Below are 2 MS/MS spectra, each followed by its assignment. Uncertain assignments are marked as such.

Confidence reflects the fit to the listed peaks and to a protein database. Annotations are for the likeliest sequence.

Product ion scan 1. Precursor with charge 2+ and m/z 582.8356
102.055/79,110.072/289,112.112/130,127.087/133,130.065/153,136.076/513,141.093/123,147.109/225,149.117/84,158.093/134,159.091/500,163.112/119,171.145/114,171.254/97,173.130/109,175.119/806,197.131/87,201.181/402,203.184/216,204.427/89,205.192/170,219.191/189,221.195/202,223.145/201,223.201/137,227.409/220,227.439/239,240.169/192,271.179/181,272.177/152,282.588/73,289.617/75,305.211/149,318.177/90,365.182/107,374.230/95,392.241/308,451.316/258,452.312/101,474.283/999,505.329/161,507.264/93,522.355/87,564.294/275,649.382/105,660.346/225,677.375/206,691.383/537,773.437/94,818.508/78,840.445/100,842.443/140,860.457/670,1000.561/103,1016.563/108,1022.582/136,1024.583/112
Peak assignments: [(175.12, "y1"), (474.28, "y3"), (660.35, "y5"), (773.44, "y6"), (392.24, "b1"), (505.33, "b2"), (158.09, "y1-NH3"), (271.18, "y2-NH3"), (159.09, "imm W"), (305.21, "intact tag")]
Hits:
* [+304.2054]-SIADWLR: 0.75

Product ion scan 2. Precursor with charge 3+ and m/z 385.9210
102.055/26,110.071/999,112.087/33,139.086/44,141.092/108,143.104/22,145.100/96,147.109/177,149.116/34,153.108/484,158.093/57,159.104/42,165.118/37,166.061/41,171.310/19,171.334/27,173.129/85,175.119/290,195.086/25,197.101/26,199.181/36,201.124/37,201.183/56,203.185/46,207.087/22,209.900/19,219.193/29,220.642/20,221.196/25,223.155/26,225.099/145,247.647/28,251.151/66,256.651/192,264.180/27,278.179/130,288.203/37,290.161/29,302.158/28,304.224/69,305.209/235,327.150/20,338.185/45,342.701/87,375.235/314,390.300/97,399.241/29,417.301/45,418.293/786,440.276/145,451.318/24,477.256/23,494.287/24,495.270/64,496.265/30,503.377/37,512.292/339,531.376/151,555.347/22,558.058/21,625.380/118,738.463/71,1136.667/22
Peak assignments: [(175.12, "y1"), (288.20, "y2"), (375.24, "y3"), (512.29, "y4"), (256.65, "y4(2+)"), (625.38, "y5"), (738.46, "y6"), (418.29, "b1"), (531.38, "b2"), (158.09, "y1-NH3"), (494.29, "y4-H2O"), (495.27, "y4-NH3"), (247.65, "y4-H2O(2+)"), (390.30, "a1"), (173.13, "internal-SL-CO"), (197.10, "internal-HS-CO"), (201.12, "internal-SL"), (207.09, "internal-HS-H2O"), (223.16, "internal-IH-CO"), (225.10, "internal-HS"), (251.15, "internal-IH"), (338.19, "internal-IHS"), (110.07, "imm H"), (112.09, "imm R-NH3")]
Hits:
* [+304.2054]-ILIHSLR: 0.40
* [+304.2054]-LLLHSLR: 0.40
* [+304.2054]-ILLHSLR: 0.20
The I/L forms fit the peaks equally well.

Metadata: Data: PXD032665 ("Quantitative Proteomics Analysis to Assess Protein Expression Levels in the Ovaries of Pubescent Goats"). The sample was sourced from Capra hircus. The sample: strain: Anhui white goat; material: ovary; itraq mix: prepubertal and pubertal ovaries. Digestion enzyme: trypsin. Instrument for these spectra: Q Exactive HF.